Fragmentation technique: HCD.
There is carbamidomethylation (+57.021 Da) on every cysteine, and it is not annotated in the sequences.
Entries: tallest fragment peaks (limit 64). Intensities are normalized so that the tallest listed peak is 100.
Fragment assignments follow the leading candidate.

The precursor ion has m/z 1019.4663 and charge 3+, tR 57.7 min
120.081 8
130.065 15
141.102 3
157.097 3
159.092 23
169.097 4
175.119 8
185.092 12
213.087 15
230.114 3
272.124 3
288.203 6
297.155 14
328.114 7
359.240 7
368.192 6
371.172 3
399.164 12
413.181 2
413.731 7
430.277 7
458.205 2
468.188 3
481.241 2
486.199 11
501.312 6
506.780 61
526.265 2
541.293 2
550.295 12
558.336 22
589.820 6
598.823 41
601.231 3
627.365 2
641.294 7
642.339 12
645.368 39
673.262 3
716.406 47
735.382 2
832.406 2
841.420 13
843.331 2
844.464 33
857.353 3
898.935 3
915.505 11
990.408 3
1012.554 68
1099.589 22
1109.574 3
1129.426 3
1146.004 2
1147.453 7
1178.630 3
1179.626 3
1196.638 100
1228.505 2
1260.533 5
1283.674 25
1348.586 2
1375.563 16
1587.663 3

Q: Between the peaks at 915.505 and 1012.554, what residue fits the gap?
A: Between the peaks lies a gap of 97.049, matching proline (P), for which the residue mass is 97.053.

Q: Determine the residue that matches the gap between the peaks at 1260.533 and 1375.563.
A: The spacing comes out at 115.030. That corresponds to aspartate (D), residue mass 115.027.

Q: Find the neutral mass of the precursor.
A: (m/z − 1.00728) × 3 = 3055.377 Da.

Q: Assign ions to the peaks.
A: 1196.638 y13 | 1012.554 y11 | 506.780 y11 2+ | 716.406 y8 | 598.823 y13 2+ | 645.368 y7 | 844.464 y9 | 1283.674 y14 | 159.092 immonium W | 1099.589 y12 | 558.336 y6 | 1375.563 b11 | 213.087 internal-DP | 297.155 internal-PAQ | 841.420 y17 2+ | 642.339 y14 2+ | 550.295 y12 2+ | 399.164 internal-PDW | 185.092 internal-SP | 486.199 internal-PDWS | 915.505 y10 | 175.119 y1 | 120.081 immonium F | 328.114 internal-DPD | 359.240 y3 | 641.294 internal-PWELD | 413.731 y9-H2O 2+ | 430.277 y4 | 1147.453 b9 | 589.820 y13-H2O 2+ | 501.312 y5 | 288.203 y2 | 368.192 internal-PAQA | 1260.533 b10 | 169.097 internal-PA | 371.172 internal-WSP | 1179.626 y13-H2O M+1 | 157.097 internal-SP-CO | 272.124 internal-SPS | 1178.630 y13-H2O | 141.102 internal-PA-CO | 898.935 y18 2+ | 458.205 internal-WSPS | 541.293 y12-H2O 2+ | 481.241 internal-PSPAQ | 526.265 internal-PWEL | 735.382 y15 2+ | 832.406 y17-H2O 2+ | 413.181 internal-PWE

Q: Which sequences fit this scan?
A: [Acetyl]-QCAADFPWELDPDWSPSPAQASGAAALR (99%)

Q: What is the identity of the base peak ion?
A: For m/z 1196.638, the assignment is y13: the last 13 residues (PSPAQASGAAALR), charge 1+.

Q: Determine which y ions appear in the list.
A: y1, y2, y3, y4, y5, y6, y7, y8, y9, y10, y11, y12, y13, y14, y15, y17 and y18.

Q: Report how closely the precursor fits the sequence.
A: Theoretical m/z = 1019.4663, thus error = 0.0 ppm.

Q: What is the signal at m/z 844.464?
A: The peak at m/z 844.464 is y9: the last 9 residues (QASGAAALR), charge 1+.